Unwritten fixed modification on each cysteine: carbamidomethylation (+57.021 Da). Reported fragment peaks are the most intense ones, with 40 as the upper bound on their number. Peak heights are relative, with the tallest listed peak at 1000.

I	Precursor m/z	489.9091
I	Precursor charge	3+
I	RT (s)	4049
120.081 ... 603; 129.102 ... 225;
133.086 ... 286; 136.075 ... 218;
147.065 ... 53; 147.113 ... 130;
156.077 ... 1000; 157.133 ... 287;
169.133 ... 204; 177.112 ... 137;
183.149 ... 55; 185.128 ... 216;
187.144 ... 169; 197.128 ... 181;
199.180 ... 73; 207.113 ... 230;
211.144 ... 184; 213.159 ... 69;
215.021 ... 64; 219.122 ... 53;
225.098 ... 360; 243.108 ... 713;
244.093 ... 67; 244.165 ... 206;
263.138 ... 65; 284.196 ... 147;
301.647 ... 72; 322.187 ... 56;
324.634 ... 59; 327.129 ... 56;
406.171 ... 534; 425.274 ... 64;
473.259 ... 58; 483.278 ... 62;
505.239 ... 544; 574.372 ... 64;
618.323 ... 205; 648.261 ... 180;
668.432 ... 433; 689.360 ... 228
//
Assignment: FSSNETLAIVYSH (prob. 0.99)
Modifications: none
Chemical formula: C66H98N16O22
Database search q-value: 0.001
Precursor neutral mass: 1466.705 Da
Stretches of unproven order: F1-L7
Peak annotations: 120.081: F immonium, 136.075: Y immonium, 156.077: y1+, 157.133: LA-CO internal, 185.128: LA internal, 207.113: a2+, 213.159: IV internal, 225.098: y2-H2O+, 243.108: y2+, 244.093: NE internal, 263.138: VY internal, 284.196: AIV internal, 406.171: y3+, 505.239: y4+, 618.323: y5+, 648.261: b6-H2O+, 689.360: y6+

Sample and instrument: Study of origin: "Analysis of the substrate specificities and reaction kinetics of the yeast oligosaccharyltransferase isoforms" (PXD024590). Sample: Saccharomyces cerevisiae. Experimental condition: strain: BY4742 derivative; material: purified oligosaccharyltransferase complex; genotype: OST3 complex only (ost6 deletion, OST3 overexpression, OST4-1D4 tag); extract: tryptic peptides, EndoH deglycosylated. The digestion used trypsin. Fragmentation was carried out by HCD, with Q Exactive as the instrument.